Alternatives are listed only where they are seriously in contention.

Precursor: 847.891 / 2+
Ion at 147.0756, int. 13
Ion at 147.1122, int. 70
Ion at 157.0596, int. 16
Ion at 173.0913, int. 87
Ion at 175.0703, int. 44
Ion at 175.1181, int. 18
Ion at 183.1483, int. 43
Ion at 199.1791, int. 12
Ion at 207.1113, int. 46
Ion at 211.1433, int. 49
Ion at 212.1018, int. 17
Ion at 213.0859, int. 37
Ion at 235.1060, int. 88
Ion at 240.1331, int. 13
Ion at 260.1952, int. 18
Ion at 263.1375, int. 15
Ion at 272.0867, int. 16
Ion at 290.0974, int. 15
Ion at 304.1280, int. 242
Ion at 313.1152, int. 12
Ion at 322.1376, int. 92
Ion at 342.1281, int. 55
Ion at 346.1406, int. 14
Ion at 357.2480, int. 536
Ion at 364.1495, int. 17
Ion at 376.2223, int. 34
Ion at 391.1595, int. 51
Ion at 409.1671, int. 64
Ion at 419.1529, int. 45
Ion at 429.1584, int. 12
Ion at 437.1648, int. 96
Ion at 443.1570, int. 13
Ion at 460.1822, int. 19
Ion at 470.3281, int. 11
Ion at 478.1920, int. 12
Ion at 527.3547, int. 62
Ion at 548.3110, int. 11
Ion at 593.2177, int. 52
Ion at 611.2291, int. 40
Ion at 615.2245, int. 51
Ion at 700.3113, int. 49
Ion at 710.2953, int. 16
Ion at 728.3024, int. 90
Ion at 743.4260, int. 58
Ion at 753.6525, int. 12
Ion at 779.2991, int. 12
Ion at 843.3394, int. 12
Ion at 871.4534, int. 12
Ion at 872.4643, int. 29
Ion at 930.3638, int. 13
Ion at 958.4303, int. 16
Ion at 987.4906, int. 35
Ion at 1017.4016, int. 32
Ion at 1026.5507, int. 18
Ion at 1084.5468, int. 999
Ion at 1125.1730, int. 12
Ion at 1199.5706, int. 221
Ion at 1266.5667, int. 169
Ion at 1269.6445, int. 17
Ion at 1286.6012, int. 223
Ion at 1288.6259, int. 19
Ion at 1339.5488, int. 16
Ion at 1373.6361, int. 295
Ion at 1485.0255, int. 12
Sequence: SSFSSDPDESEGIPLK
Match probability: 99%
PTMs: none; Matched intensity: 81%; Source protein: Isoform Short of Proliferation marker protein Ki-67 (MKI67, P46013-2); Measured neutral mass: 1693.767 Da; Order taken from the database: S10-E11
Peak labels:
  147.0756 a2
  147.1122 y1
  157.0596 b2-H2O
  175.0703 b2
  183.1483 int(IP-CO)
  207.1113 int(SF-CO)
  211.1433 int(IP)
  213.0859 int(DP)
  235.1060 int(SF)
  260.1952 y2
  272.0867 int(SSD-H2O)
  290.0974 int(SSD)
  304.1280 b3-H2O
  322.1376 b3
  342.1281 int(PDE)
  357.2480 y3
  391.1595 b4-H2O
  409.1671 b4
  429.1584 int(PDES)
  437.1648 int(FSSD)
  470.3281 y4
  478.1920 b5-H2O
  527.3547 y5
  593.2177 b6-H2O
  611.2291 b6
  615.2245 int(PDESEG)
  743.4260 y7
  872.4643 y8
  987.4906 y9
  1084.5468 y10
  1199.5706 y11
  1286.6012 y12
  1373.6361 y13

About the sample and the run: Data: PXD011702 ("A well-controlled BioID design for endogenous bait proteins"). The sample is from Homo sapiens. The sample: strain: HCT116; material: cells; treatment: doxorubicin and biotin; dose: doxorubicin 1 µM; biotin 50 µM; time: 24 h; medium: McCoy's 5A with dialyzed FBS; extract: streptavidin enrichment of biotinylated proteins. Protease used: trypsin. The mass spectrometer was Q Exactive. The peak lists were processed by MaxQuant, which moves fragments of known charge to their 1+ m/z.